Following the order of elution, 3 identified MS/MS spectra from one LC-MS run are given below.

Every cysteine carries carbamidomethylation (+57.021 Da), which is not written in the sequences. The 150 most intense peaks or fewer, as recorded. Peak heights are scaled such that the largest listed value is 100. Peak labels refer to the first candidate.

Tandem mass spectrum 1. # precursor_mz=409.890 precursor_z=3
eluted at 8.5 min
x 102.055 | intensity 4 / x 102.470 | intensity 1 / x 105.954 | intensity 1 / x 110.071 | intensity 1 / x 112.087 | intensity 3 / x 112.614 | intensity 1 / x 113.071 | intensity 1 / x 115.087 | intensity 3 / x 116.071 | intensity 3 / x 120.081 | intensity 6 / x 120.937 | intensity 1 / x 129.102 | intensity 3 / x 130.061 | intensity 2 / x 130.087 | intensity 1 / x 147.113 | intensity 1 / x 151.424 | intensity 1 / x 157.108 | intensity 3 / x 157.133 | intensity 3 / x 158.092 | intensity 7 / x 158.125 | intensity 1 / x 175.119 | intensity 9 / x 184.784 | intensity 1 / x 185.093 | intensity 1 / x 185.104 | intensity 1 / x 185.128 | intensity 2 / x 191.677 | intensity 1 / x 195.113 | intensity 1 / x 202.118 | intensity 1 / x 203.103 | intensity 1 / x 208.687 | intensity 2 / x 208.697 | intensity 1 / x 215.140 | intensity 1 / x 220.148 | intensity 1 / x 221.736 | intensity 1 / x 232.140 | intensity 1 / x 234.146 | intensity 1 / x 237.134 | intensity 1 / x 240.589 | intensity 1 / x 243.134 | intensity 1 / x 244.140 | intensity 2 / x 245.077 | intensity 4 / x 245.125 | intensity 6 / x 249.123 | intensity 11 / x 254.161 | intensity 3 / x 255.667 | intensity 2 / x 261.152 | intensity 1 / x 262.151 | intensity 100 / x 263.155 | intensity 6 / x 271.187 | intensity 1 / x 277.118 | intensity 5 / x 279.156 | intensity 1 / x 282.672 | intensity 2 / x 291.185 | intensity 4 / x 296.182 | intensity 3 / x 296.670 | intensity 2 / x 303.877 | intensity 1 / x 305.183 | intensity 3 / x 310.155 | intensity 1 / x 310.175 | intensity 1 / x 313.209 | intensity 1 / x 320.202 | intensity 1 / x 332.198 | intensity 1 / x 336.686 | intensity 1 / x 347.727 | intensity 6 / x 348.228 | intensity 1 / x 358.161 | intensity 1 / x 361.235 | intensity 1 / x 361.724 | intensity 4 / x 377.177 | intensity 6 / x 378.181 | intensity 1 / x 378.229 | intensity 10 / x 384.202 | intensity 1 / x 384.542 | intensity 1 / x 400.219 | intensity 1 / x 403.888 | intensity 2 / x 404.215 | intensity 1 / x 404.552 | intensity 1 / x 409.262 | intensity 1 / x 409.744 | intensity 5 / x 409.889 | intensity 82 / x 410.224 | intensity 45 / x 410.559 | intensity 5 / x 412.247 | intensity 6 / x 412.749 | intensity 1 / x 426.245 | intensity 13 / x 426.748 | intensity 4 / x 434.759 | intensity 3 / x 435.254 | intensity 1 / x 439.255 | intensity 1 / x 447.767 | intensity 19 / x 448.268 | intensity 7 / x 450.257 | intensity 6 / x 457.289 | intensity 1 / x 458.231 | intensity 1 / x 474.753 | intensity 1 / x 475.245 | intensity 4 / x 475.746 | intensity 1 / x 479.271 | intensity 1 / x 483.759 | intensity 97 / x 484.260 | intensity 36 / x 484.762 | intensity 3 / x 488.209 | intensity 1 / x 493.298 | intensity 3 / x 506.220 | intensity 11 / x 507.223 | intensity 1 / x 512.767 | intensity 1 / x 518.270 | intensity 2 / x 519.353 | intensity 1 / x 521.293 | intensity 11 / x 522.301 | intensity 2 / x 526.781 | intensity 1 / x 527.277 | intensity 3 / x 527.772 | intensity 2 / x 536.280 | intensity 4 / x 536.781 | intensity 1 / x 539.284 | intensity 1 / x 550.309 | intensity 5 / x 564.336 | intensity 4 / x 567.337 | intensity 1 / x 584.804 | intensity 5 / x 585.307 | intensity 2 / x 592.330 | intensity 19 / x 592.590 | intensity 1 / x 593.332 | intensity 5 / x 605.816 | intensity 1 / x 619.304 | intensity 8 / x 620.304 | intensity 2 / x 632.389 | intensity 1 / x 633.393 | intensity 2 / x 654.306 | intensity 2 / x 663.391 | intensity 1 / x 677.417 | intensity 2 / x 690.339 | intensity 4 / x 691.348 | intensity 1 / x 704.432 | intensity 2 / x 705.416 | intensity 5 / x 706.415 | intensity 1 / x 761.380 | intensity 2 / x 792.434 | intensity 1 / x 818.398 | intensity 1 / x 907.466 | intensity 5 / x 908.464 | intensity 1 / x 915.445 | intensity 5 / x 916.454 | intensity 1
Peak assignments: 175.119 y(1), 262.151 y(2), 377.177 y(3), 506.220 y(4), 619.304 y(5), 310.155 y(5)++, 690.339 y(6), 761.380 y(7), 818.398 y(8), 915.445 y(9), 458.231 y(9)++, 536.280 y(10)++, 313.209 b(2), 157.108 b(2)++, 234.146 b(4)++, 305.183 b(6)++, 361.724 b(7)++, 426.245 b(8)++, 483.759 b(9)++, 527.277 b(10)++, 158.092 y(1)-NH3, 244.140 y(2)-H2O, 245.125 y(2)-NH3, 488.209 y(4)-H2O, 296.182 b(2)-NH3, 450.257 b(4)-NH3, 521.293 b(5)-NH3, 261.152 b(5)-NH3++, 592.330 b(6)-NH3, 296.670 b(6)-NH3++, 704.432 b(7)-H2O, 705.416 b(7)-NH3, 474.753 b(9)-H2O++, 475.245 b(9)-NH3++, 518.270 b(10)-H2O++, 403.888 p-H2O+++, 404.215 p-NH3+++, 409.889 p+++, 157.133 int(AL-CO), 185.128 int(AL), 215.140 int(LE-CO), 243.134 int(LE), 245.077 int(ED), 254.161 int(RP), 358.161 int(LED), 539.284 int(PGAALE), 102.055 imm. E, 112.087 imm. R-NH3, 263.155 y(2) 13C, 378.181 y(3) 13C, 404.552 p-NH3+++ 13C, 410.224 p+++ 13C, 410.559 p+++ 13C2, 426.748 b(8)++ 13C, 475.746 b(9)-NH3++ 13C, 484.260 b(9)++ 13C, 484.762 b(9)++ 13C2, 507.223 y(4) 13C, 522.301 b(5)-NH3 13C, 536.781 y(10)++ 13C, 593.332 b(6)-NH3 13C, 620.304 y(5) 13C, 691.348 y(6) 13C, 706.415 b(7)-NH3 13C, 916.454 y(9) 13C
ID: RRPGAALEDSR - 0.99
From protein: Rab GTPase-binding effector protein 2 (RABEP2, Q9H5N1)

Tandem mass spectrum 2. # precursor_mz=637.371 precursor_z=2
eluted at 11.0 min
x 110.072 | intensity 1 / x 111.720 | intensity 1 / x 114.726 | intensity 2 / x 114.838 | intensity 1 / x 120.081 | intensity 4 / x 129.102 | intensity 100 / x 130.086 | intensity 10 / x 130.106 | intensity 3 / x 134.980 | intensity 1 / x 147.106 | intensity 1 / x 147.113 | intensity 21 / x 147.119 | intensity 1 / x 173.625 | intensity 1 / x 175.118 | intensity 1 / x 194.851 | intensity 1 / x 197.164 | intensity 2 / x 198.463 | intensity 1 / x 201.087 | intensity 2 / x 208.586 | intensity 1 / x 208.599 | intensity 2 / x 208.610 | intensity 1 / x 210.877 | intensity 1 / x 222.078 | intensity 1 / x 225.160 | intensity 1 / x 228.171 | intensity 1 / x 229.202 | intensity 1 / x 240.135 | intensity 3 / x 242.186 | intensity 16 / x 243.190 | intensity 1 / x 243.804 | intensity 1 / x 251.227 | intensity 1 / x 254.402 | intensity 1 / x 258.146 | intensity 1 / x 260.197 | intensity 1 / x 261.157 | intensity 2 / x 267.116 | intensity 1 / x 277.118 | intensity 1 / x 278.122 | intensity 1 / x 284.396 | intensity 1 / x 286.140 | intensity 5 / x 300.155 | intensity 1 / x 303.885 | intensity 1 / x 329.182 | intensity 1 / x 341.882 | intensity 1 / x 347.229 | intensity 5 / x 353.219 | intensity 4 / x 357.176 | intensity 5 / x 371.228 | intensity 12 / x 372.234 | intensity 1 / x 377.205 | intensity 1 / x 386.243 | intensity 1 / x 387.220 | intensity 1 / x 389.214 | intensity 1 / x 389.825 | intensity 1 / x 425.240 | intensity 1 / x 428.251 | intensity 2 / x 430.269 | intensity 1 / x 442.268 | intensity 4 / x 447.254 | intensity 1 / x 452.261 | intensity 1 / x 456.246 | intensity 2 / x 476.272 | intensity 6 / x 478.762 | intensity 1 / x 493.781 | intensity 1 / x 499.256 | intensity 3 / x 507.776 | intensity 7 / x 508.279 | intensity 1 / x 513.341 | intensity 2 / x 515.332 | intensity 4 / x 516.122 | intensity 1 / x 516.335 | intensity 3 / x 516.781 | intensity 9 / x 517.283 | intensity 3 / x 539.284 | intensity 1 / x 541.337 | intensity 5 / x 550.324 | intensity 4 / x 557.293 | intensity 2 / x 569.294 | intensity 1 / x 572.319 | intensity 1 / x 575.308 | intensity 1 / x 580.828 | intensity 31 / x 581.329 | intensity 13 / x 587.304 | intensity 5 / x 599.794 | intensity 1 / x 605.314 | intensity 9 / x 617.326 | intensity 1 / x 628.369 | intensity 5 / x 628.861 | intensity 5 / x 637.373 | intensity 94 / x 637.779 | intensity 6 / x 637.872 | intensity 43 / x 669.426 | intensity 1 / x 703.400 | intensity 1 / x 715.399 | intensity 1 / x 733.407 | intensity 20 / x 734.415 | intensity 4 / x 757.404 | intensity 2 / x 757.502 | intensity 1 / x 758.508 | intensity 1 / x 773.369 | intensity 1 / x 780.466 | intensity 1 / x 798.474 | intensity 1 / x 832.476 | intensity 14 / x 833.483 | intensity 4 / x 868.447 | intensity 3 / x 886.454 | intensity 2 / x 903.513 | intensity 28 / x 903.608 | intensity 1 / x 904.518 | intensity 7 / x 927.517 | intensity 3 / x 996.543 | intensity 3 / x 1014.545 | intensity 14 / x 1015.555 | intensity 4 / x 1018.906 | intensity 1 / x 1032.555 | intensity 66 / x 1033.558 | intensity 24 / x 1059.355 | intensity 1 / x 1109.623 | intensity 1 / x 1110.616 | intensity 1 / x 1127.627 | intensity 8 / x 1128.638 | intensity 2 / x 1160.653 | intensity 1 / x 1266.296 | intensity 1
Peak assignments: 147.113 y(1), 260.197 y(2), 347.229 y(3), 476.272 y(4), 605.314 y(5), 733.407 y(6), 832.476 y(7), 903.513 y(8), 452.261 y(8)++, 1032.555 y(9), 516.781 y(9)++, 1160.653 y(10), 580.828 y(10)++, 242.186 b(2), 371.228 b(3), 442.268 b(4), 541.337 b(5), 669.426 b(6), 798.474 b(7), 927.517 b(8), 1014.545 b(9), 507.776 b(9)++, 1127.627 b(10), 129.102 y(1)-H2O, 130.086 y(1)-NH3, 587.304 y(5)-H2O, 715.399 y(6)-H2O, 572.319 y(10)-NH3++, 225.160 b(2)-NH3, 353.219 b(3)-H2O, 425.240 b(4)-NH3, 780.466 b(7)-H2O, 996.543 b(9)-H2O, 1109.623 b(10)-H2O, 513.341 a(5), 628.369 p-H2O++, 628.861 p-NH3++, 637.373 p++, 201.087 int(EA), 228.171 int(VK), 240.135 int(KE-H2O), 258.146 int(KE), 300.155 int(EAV), 329.182 int(KEA), 428.251 int(KEAV), 130.106 y(1)-H2O 13C, 243.190 b(2) 13C, 372.234 b(3) 13C, 508.279 b(9)++ 13C, 517.283 y(9)++ 13C, 581.329 y(10)++ 13C, 637.872 p++ 13C, 734.415 y(6) 13C, 833.483 y(7) 13C, 904.518 y(8) 13C, 1015.555 b(9) 13C, 1033.558 y(9) 13C, 1128.638 b(10) 13C
ID: LKEAVKEESIK - 0.99
From protein: Dynamin-like GTPase OPA1, mitochondrial (OPA1, O60313)

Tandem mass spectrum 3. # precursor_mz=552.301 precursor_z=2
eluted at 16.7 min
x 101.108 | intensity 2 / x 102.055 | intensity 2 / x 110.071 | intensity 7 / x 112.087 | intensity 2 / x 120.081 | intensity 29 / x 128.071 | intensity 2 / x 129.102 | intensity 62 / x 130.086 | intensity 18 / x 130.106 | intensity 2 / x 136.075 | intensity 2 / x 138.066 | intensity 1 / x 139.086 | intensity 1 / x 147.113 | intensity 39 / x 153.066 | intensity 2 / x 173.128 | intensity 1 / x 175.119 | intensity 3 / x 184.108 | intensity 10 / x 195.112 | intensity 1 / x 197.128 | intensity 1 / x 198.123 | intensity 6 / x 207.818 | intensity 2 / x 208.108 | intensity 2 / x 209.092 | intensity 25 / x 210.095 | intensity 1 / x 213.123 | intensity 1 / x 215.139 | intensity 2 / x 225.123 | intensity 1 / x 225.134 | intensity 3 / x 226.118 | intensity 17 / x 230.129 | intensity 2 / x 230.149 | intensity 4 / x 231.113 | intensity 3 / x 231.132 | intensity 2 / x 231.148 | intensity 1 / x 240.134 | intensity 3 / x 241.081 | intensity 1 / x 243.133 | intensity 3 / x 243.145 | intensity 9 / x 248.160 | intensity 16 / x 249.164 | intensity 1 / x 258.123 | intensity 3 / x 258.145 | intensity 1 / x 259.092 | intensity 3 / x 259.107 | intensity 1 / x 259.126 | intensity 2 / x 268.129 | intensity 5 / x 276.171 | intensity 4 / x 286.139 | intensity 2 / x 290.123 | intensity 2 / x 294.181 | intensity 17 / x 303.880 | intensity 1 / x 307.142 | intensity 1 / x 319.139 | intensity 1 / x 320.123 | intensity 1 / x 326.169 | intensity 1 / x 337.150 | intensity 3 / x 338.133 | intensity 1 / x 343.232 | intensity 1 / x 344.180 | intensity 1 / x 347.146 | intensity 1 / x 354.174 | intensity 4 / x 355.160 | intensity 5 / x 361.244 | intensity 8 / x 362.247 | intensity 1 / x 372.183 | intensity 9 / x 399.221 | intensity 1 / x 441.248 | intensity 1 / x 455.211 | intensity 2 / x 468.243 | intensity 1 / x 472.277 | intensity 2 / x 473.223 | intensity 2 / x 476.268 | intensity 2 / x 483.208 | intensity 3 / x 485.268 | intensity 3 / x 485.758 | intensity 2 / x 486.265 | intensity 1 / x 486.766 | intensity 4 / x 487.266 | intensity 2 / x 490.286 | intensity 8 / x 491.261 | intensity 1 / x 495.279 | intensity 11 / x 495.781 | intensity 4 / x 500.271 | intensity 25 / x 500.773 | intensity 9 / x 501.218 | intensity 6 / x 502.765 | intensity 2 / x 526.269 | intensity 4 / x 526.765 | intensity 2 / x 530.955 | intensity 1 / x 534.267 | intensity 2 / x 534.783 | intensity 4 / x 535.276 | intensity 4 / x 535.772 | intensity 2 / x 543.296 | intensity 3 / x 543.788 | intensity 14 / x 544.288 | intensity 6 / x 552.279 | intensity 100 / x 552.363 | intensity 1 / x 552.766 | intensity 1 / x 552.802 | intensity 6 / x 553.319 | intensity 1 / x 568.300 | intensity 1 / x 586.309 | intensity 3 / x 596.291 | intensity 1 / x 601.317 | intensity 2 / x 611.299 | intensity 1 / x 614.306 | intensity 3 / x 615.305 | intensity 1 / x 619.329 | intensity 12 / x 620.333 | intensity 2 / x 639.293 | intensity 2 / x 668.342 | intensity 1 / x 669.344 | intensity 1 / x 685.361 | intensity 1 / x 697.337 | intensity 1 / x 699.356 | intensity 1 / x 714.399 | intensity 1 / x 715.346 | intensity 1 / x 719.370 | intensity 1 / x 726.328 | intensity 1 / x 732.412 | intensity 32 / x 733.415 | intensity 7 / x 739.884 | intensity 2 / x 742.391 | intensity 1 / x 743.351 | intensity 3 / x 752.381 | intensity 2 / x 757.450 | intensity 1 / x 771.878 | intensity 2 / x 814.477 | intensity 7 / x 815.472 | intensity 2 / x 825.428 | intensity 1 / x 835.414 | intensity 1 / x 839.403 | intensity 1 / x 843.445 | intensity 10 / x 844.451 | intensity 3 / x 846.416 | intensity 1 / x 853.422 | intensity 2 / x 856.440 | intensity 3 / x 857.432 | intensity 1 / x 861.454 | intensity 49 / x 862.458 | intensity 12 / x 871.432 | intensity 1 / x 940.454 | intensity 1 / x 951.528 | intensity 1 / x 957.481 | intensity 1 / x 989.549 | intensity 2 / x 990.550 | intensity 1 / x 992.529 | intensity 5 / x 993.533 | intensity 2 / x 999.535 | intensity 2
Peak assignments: 147.113 y(1), 248.160 y(2), 361.244 y(3), 490.286 y(4), 619.329 y(5), 732.412 y(6), 861.454 y(7), 989.549 y(8), 495.279 y(8)++, 243.145 b(2), 372.183 b(3), 485.268 b(4), 743.351 b(6), 856.440 b(7), 957.481 b(8), 129.102 y(1)-H2O, 130.086 y(1)-NH3, 230.149 y(2)-H2O, 343.232 y(3)-H2O, 472.277 y(4)-H2O, 601.317 y(5)-H2O, 714.399 y(6)-H2O, 843.445 y(7)-H2O, 486.766 y(8)-NH3++, 225.134 b(2)-H2O, 226.118 b(2)-NH3, 354.174 b(3)-H2O, 355.160 b(3)-NH3, 468.243 b(4)-NH3, 726.328 b(6)-NH3, 940.454 b(8)-NH3, 543.296 p-H2O++, 543.788 p-NH3++, 197.128 int(LT-H2O), 215.139 int(LT), 225.123 int(EI-H2O), 240.134 int(KE-H2O), 241.081 int(EE-H2O), 243.133 int(EI), 258.145 int(KE), 259.092 int(EE), 326.169 int(ELT-H2O), 344.180 int(ELT), 473.223 int(EELT), 500.271 int(KEIE), 501.218 int(EIEE), 101.108 imm. K, 102.055 imm. E, 130.106 y(1)-H2O 13C, 249.164 y(2) 13C, 362.247 y(3) 13C, 487.266 y(8)-NH3++ 13C, 495.781 y(8)++ 13C, 544.288 p-NH3++ 13C, 620.333 y(5) 13C, 733.415 y(6) 13C, 844.451 y(7)-H2O 13C, 862.458 y(7) 13C, 990.550 y(8) 13C
ID: NKEIEELTK - 0.99
From protein: Transforming acidic coiled-coil-containing protein 2 (TACC2, O95359)

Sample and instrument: The origin of the sample is Homo sapiens. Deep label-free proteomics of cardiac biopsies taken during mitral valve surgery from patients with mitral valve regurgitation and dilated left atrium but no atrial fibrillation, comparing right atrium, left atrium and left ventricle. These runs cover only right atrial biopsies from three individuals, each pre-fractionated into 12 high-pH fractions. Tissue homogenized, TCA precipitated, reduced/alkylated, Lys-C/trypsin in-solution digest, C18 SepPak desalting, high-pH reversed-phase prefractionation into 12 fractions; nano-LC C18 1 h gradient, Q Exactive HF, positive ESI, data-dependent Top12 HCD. Conditions of this sample: material: right atrium biopsy; clinical group: mitral valve regurgitation; fraction: 1. Peptides were generated by digestion with trypsin. Precursor fragmentation: HCD.